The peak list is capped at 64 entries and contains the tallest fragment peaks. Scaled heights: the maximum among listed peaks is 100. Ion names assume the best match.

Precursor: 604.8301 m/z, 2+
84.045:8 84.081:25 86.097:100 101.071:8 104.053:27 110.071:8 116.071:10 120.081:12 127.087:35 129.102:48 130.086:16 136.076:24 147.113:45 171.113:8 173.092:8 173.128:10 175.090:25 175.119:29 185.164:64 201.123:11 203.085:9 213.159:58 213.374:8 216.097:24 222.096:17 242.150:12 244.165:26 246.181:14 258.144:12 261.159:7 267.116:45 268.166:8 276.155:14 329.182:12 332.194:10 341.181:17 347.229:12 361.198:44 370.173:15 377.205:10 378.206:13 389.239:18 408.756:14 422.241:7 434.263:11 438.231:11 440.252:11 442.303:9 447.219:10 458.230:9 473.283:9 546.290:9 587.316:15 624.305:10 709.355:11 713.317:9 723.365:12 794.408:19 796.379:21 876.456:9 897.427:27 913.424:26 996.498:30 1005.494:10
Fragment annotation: 86.10 -> immonium L/I, 185.16 -> a_2, 213.16 -> b_2, 129.10 -> y_1-H2O, 147.11 -> y_1, 996.50 -> y_9, 897.43 -> y_8, 84.08 -> immonium K-NH3, 136.08 -> immonium Y, 796.38 -> y_7, 130.09 -> y_1-NH3, 201.12 -> y_2-NH3, 709.36 -> y_6, 447.22 -> y_4, 332.19 -> y_3, 546.29 -> y_5
Best hit: IVVTSYVDNAK (99%)
Modified residues: none
Molecular formula: C54H89N13O18
Error: +0.7 ppm
Share of listed intensity explained: 42%
Backbone bonds with an ion: 8 of 10
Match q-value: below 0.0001
Residues the ladder does not order: I1-V2, N9-A10

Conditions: Species sampled: Maribacter sp. MAR_2009_72. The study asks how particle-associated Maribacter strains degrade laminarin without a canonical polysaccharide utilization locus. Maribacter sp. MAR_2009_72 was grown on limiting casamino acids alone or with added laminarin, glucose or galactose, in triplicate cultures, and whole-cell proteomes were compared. The sample: strain: MAR_2009_72 (DSM 29384); material: cells; medium: HaHa_100V with 0.3 g/L casamino acids; treatment: galactose; dose: 2 g/L; time: harvest at OD600 0.25. Proteins were proteolysed with trypsin. Tandem mass spectra were obtained on Q Exactive HF by means of HCD fragmentation.